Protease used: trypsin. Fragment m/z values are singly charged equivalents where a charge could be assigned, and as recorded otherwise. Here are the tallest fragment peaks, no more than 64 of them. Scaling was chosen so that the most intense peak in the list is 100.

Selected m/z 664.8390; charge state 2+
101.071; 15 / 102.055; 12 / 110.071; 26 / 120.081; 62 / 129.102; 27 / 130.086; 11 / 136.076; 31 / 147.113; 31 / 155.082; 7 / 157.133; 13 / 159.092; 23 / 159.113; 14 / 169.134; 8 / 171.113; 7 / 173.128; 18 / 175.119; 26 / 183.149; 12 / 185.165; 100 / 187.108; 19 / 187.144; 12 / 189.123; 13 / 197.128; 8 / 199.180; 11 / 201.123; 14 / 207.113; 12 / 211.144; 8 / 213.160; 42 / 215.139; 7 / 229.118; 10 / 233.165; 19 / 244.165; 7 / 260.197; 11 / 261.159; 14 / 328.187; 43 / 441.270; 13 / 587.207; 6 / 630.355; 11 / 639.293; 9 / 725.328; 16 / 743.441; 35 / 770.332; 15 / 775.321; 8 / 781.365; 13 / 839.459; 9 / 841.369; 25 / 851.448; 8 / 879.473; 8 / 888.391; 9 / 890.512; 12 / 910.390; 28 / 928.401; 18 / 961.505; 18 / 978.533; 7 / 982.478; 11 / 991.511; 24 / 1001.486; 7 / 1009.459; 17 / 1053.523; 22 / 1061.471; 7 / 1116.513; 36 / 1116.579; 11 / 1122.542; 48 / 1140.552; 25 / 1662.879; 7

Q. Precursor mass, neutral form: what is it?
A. Result 1327.663 Da; calc: (m/z − 1.00728) × 2.

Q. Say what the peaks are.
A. 189.12 y2; 775.32 y7; 1001.49 y9; 1116.51 y10; 213.16 b2; 328.19 b3; 441.27 b4; 851.45 b7; 982.48 b8; 1053.52 b9; 1140.55 b10; 171.11 y2-H2O; 1122.54 b10-H2O; 185.17 a2; 110.07 imm H

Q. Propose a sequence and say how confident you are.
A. VIDLIC[+57.0215]HMASVA - 0.99